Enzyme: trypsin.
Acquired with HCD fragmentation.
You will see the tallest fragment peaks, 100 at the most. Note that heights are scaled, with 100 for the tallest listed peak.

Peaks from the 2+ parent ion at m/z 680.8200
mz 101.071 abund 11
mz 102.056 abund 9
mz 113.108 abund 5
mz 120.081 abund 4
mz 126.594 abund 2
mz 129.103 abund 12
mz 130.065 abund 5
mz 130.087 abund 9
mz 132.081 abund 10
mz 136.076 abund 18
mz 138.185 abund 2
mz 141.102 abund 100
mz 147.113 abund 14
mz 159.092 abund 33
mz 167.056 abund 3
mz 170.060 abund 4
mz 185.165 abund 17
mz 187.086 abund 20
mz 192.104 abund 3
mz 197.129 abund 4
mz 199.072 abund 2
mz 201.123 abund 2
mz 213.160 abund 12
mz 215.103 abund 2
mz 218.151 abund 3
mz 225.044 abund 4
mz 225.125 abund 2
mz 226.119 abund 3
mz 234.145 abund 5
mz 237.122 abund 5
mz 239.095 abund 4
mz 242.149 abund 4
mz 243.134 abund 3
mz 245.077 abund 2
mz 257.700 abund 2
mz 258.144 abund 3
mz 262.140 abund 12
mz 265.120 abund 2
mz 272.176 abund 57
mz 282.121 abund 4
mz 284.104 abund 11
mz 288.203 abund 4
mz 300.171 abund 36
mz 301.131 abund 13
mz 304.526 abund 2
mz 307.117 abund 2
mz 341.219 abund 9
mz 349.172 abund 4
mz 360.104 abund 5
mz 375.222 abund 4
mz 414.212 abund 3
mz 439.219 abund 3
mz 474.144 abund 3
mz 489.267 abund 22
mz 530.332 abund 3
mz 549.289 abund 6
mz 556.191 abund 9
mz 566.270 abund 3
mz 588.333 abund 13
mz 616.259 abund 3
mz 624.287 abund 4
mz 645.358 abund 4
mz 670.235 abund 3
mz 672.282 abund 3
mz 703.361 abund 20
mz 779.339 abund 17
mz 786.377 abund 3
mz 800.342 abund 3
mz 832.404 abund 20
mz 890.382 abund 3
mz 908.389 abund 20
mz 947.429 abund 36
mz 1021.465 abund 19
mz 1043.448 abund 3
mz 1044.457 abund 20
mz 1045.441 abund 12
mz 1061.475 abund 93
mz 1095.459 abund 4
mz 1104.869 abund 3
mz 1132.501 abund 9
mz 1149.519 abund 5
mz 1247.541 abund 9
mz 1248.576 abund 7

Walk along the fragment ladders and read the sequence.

A neutral mass of 1359.625 Da follows from the precursor at m/z 680.8200 with charge 2+.

The y series goes from the C-terminus, and its starting value is water plus a proton (19.018):
y1 147.113: +128.095 = K
y2 262.140: +115.027 = D
y3 375.222: +113.082 = L/I
y4 489.267: +114.045 = N
y5 588.333: +99.066 = V
y6 703.361: +115.028 = D
y7 832.404: +129.043 = E
y8 947.429: +115.025 = a mass that would fit D
y9 1061.475: +114.046 = N
y10 1247.541: +186.066 = W
From the last y ion up to MH+: 113.09 = L/I

b ions in order from the N-terminus, measured from a proton (1.007):
b2 300.171: +299.164 = a gap that fits L/I + W (order open)
b3 414.212: +114.041 = N

What the steps support is LWN<115.025>EDVNLDK; they leave the rest open. L = Leu or Ile.

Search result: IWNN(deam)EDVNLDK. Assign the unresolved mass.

115.025 = N(deam) (calculated 115.027)
Total: 1359.631 Da calculated, 1359.625 Da from the precursor.

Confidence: 99%
Peaks accounted for: 102.056 imm(E) | 129.103 y_1-H2O | 130.087 y_1-NH3 | 147.113 y_1 | 159.092 imm(W) | 215.103 internal DV | 245.077 internal N(deam)E | 262.140 y_2 | 272.176 a_2 | 300.171 b_2 | 301.131 internal WN | 360.104 internal N(deam)ED | 375.222 y_3 | 414.212 b_3 | 474.144 internal NN(deam)ED | 489.267 y_4 | 588.333 y_5 | 624.287 y_10²⁺ | 703.361 y_6 | 832.404 y_7 | 947.429 y_8 | 1043.448 y_9-H2O | 1044.457 y_9-NH3 | 1061.475 y_9 | 1247.541 y_10